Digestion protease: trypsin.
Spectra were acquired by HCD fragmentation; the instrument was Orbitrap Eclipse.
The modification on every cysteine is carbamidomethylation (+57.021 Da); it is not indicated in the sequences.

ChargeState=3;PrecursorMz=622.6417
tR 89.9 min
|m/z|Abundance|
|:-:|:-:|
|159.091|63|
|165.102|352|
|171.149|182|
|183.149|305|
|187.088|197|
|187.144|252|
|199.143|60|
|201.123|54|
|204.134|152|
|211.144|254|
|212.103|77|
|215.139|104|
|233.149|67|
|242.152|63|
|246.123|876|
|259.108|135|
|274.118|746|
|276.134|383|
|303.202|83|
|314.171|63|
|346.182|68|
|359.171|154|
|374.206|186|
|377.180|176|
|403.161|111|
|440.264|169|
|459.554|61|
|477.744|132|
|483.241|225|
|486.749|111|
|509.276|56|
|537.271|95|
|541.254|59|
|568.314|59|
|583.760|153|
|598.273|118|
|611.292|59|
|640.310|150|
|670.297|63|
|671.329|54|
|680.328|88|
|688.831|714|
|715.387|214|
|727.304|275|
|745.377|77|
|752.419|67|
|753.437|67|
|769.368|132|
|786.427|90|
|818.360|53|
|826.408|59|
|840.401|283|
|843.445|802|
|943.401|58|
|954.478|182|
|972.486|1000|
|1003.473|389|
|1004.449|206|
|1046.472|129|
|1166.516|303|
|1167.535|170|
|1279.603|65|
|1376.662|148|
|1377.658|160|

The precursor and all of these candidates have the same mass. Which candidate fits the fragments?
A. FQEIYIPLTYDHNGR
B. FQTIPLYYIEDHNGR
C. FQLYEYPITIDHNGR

B, which is FQTIPLYYIEDHNGR.

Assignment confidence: almost certain
Ions assigned:
y11(2+) 688.831
y8 1003.473
b2 276.134
y9 1166.516
y7 840.401
y6 727.304
y4 483.241
int. PLY 374.206
b3 377.180
y11 M+1 1377.658
b3-H2O 359.171
y9(2+) 583.760
y10(2+) 640.310
y11 1376.662
b2-NH3 259.108
y5 598.273
int. PLYY 537.271
y11-NH3(2+) 680.328
y12(2+) 745.377
y3 346.182
y10 1279.603